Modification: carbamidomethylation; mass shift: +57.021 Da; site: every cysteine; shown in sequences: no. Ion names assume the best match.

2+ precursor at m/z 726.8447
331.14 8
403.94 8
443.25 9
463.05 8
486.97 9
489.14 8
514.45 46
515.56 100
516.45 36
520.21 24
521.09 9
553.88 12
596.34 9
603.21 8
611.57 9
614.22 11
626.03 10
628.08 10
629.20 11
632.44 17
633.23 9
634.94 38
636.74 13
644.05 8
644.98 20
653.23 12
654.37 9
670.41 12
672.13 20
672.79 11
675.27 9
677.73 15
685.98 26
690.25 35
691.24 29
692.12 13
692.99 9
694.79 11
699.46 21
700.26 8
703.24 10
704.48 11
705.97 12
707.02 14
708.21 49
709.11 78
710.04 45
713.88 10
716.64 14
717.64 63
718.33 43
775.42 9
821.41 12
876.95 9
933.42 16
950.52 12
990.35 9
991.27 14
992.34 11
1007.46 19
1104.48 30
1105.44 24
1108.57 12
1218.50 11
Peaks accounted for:
| m/z | ion |
|---|---|
| 520.21 | y5+ |
| 521.09 | y5+ isotope |
| 603.21 | b12++ |
| 614.22 | b6-H2O+ |
| 634.94 | y12++ |
| 690.25 | y7+ |
| 717.64 | precursor-H2O++ |
| 821.41 | y8+ |
| 933.42 | b9+ |
| 950.52 | y9+ |
| 990.35 | b10+ |
| 1007.46 | y10+ |
| 1108.57 | y11+ |
Peptide call: ALCTGEMGIGQSTK (99%)
Mods: only the fixed ones
Chemical formula: C58H101N17O22S2
Calculated monoisotopic mass: 1451.6749 Da
Bonds covered: 9 of 13
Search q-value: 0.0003
Precursor neutral mass: 1451.675 Da
Residues the ladder does not order: A1-L2, G8-I9, Q11-S12, T13-K14

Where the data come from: For digestion, trypsin was used. The technique used to fragment the peptides was CID. MS2 resolution: low (0.5 m/z tolerance).